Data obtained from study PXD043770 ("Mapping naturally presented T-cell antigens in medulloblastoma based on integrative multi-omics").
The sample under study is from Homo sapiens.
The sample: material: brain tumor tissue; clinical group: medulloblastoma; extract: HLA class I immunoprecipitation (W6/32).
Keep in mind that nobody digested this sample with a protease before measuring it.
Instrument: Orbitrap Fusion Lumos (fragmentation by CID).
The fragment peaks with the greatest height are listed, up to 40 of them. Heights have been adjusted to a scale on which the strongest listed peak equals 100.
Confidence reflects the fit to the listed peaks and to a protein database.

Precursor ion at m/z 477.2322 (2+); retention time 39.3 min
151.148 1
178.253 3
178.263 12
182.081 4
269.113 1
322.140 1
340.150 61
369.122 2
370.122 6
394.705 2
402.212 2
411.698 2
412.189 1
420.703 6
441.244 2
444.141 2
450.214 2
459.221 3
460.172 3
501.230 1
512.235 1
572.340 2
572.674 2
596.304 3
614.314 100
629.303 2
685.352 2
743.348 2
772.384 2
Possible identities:
1) ETAQAIASY (80%)
2) QSPTSIASY (20%)
Neutral mass: 952.450 Da
Peak annotations (first sequence): {"182.081": "y1", "269.113": "y2", "322.140": "y3-H2O", "340.150": "y3", "501.230": "b5", "596.304": "b6-H2O", "614.314": "b6", "685.352": "b7", "772.384": "b8"}